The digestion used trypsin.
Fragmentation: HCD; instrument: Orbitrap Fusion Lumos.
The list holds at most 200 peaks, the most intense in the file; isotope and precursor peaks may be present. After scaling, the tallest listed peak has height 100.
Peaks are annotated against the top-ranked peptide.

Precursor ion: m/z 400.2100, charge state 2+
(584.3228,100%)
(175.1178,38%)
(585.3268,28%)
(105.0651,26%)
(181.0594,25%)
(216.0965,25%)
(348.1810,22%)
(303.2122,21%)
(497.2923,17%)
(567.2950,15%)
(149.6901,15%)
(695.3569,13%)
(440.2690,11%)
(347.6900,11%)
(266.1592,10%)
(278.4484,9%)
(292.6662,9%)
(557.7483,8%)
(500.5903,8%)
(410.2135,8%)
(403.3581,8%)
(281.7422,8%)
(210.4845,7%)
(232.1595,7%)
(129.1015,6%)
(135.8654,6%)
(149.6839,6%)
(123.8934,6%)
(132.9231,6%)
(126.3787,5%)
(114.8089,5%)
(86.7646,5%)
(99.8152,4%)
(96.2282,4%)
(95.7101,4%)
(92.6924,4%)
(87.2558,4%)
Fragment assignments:
175.12 → y1
216.10 → b2
266.16 → internal HK
292.67 → y5++
303.21 → y2
347.69 → y6-H2O++
348.18 → y6-NH3++
410.21 → internal SGHK
440.27 → y3
497.29 → y4
567.30 → y5-NH3
584.32 → y5
585.33 → y5 13C
695.36 → y6-NH3
Putative peptide: SQSGHKR (prob. 0.99)
Formula: C31H54N14O11
Monoisotopic mass: 798.4096 Da
Matched intensity: 63%
Cleavages seen: 5 of 6
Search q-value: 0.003
Precursor neutral mass: 798.405 Da